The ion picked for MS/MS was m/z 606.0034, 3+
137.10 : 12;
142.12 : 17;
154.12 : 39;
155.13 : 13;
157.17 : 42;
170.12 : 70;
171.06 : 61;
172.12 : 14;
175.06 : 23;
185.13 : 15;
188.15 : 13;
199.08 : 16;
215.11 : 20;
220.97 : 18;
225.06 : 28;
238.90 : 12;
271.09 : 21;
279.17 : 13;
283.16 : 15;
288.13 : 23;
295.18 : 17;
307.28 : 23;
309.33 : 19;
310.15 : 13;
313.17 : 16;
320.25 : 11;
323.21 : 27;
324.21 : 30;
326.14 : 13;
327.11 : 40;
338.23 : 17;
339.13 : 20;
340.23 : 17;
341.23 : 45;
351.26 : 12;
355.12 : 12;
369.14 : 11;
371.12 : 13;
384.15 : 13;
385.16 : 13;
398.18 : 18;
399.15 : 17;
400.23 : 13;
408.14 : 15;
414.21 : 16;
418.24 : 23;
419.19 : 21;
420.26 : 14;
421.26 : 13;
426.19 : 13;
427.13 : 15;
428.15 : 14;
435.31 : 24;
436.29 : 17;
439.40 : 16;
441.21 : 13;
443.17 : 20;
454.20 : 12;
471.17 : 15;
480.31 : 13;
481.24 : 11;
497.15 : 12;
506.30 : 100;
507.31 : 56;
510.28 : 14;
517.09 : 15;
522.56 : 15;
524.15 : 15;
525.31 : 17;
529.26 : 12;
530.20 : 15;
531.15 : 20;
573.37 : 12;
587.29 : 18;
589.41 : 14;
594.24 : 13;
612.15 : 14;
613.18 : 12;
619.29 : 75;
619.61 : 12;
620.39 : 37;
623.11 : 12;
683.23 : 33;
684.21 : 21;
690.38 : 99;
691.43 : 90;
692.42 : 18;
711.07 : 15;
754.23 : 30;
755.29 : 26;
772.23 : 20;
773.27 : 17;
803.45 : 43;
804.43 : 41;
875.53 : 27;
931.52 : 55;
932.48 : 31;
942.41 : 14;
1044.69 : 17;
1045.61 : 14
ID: EINSADAALGAIALAFLR, 99%
Monoisotopic mass: 1814.9890 Da | Protein match: Glutaredoxin (Tery_0356, Q119J9) | Species: Trichodesmium erythraeum | Stretches of unproven order: E1-A8
What each peak is:
mz,ion
175.06,y(1)
215.11,a(2)
225.06,b(2)-H2O
271.09,y(2)-NH3
288.13,y(2)
339.13,b(3)-H2O
418.24,y(3)-NH3
426.19,b(4)-H2O
427.13,b(4)-NH3
435.31,y(3)
443.17,b(9)(2+)
497.15,b(5)-H2O
506.30,y(4)
619.29,y(5)
683.23,b(7)-H2O
690.38,y(6)
772.23,b(8)
803.45,y(7)
931.52,y(9)
932.48,y(9) M+1
942.41,b(10)
1044.69,y(10)
1045.61,y(10) M+1

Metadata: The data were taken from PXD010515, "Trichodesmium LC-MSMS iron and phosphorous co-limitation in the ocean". The analysed material came from Trichodesmium erythraeum IMS101. Sample conditions: strain: IMS101. Protein cleavage by trypsin. Mass spectrometer used: Orbitrap Fusion. Fragment tolerance: 0.5 m/z.